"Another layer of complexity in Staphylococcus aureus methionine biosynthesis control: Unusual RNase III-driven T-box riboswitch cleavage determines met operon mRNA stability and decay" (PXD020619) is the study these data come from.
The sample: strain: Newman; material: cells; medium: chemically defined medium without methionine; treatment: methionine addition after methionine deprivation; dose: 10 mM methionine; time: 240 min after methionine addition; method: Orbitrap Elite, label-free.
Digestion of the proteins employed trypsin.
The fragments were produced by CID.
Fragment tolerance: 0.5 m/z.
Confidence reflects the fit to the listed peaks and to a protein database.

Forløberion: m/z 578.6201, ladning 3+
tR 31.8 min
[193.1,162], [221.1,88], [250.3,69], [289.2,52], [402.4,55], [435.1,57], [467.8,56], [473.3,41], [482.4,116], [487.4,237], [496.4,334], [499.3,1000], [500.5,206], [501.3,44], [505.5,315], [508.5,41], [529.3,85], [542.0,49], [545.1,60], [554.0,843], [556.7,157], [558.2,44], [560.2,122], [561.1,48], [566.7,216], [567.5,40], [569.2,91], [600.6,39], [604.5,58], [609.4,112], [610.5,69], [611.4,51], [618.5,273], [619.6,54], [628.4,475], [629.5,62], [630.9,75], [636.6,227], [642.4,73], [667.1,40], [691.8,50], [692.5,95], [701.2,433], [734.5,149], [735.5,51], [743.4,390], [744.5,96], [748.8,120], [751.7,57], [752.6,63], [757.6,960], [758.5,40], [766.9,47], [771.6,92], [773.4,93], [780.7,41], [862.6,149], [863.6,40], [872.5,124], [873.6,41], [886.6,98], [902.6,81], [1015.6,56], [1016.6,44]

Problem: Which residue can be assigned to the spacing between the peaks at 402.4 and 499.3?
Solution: Spacing 96.9 -> proline (P), residue mass 97.1.

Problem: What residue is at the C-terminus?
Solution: The residue is arginine (R).

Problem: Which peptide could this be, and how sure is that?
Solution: GYLERDKEDEPLNR 99%

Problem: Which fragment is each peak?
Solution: 221.1 b2; 250.3 y4^2; 289.2 y2; 402.4 y3; 487.4 b8-H2O^2; 496.4 b8^2; 499.3 y4; 500.5 y4 M+1; 505.5 y12^3; 554.0 b9^2; 609.4 b10-H2O^2; 618.5 b10^2; 628.4 y5; 629.5 y5 M+1; 636.6 y10^2; 667.1 b11^2; 701.2 y11^2; 734.5 b6; 735.5 b6 M+1; 743.4 y6; 744.5 y6 M+1; 757.6 y12^2; 771.6 b13-H2O^2; 862.6 b7; 863.6 b7 M+1; 872.5 y7; 873.6 y7 M+1

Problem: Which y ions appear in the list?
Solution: y2, y3, y4, y5, y6, y7, y10, y11 and y12.